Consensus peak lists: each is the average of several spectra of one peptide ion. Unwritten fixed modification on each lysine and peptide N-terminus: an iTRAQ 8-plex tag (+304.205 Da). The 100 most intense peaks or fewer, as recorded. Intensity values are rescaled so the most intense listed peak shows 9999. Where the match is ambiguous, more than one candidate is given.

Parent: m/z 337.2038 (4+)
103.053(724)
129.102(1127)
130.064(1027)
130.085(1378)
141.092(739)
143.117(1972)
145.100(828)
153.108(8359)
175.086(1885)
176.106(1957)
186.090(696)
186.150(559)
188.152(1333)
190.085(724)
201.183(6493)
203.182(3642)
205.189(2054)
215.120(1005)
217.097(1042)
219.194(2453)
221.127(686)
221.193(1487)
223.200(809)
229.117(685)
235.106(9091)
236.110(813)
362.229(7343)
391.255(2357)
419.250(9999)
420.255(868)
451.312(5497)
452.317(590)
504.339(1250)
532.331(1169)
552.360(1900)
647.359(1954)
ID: GGLDFTK
Conf.: 0.99
Backbone bonds with an ion: 6 of 6
From protein: Ribulose bisphosphate carboxylase large chain (rbcL, O03042)
Taxon: Arabidopsis thaliana
Residues whose order the peaks leave open: none
Fragment matches: 419.250 -> b2, 362.229 -> b1, 451.312 -> y1, 391.255 -> a2, 647.359 -> b4, 552.360 -> y2, 504.339 -> a3, 532.331 -> b3, 420.255 -> b2 M+1, 452.317 -> y1 M+1

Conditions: Species of origin: Arabidopsis thaliana. Fragmentation was carried out by HCD.